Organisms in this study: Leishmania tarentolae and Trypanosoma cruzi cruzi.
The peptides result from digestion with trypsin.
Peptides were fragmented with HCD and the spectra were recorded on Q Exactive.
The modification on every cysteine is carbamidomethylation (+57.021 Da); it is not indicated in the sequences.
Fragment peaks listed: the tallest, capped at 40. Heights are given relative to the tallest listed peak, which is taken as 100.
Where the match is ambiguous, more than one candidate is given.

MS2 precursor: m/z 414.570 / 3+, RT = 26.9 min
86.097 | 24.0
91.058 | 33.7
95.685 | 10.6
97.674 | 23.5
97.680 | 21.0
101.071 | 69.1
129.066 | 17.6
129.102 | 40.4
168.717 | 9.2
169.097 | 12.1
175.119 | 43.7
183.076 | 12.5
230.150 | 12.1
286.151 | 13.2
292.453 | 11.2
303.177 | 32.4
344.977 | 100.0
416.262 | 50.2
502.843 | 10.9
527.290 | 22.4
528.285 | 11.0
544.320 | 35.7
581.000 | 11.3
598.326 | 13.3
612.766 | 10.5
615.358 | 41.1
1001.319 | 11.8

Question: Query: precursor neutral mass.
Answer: Using (m/z − 1.00728) × 3, the mass is 1240.688 Da.

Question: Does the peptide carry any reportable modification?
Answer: No.

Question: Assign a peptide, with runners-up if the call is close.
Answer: KTPATQAQLQR
Certainty: almost certain, 99%

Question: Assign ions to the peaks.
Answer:
y1 +R: 175.12
y2 +Q: 303.18
y3 +L: 416.26
y4 +Q: 544.32
y5 +A: 615.36
b2 +KT: 230.15
y2-NH3: 286.15
y4-NH3: 527.29
y5-NH3: 598.33
int PA: 169.10
L/I immonium: 86.10
Q immonium: 101.07

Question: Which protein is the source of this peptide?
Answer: Pentacotripeptide-repeat region of PRORP domain-containing protein (LtaPh_2017200, A0A640KET7, Leishmania tarentolae), residues 979 to 989.

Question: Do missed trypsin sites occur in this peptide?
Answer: Uncut after K1; total 1.

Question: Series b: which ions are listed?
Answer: b2.

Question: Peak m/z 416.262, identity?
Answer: m/z 416.262 represents y3, namely the last 3 residues (LQR), charge 1+.